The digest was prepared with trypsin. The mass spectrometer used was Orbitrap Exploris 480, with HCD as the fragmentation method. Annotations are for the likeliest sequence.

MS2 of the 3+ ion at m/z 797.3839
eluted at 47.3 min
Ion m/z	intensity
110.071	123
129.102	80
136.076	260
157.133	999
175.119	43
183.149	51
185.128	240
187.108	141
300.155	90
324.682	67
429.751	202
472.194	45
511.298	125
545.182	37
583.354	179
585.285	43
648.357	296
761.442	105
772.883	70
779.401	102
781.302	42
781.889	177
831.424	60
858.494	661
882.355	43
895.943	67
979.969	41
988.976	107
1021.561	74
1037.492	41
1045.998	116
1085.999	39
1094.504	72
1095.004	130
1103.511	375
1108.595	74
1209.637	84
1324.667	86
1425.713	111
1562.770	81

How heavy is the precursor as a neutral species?
That works out to 2389.130 Da: (m/z − 1.00728) × 3.

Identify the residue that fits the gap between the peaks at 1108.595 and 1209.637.
It works out to 101.042, which fits threonine (T) (residue mass 101.048).

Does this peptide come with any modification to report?
No reportable modification.

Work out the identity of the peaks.
110.071 immonium H | 136.076 immonium Y | 157.133 a2+ | 185.128 b2+ | 187.108 y2+ | 300.155 b3+ | 324.682 y6++ | 429.751 y8++ | 511.298 y5+ | 648.357 y6+ | 761.442 y7+ | 772.883 y14-H2O++ | 781.889 y14++ | 831.424 y15++ | 858.494 y8+ | 895.943 y16++ | 979.969 y18-H2O++ | 988.976 y18++ | 1021.561 y9+ | 1037.492 y19-NH3++ | 1045.998 y19++ | 1094.504 y20-H2O++ | 1095.004 y20-NH3++ | 1103.511 y20++ | 1108.595 y10+ | 1209.637 y11+ | 1324.667 y12+ | 1425.713 y13+ | 1562.770 y14+

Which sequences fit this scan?
AIDNGEEVHTDTSYPIHRPAPA
Reliability: 0.99

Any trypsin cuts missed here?
Missed sites: 0.

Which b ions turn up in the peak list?
b2 and b3.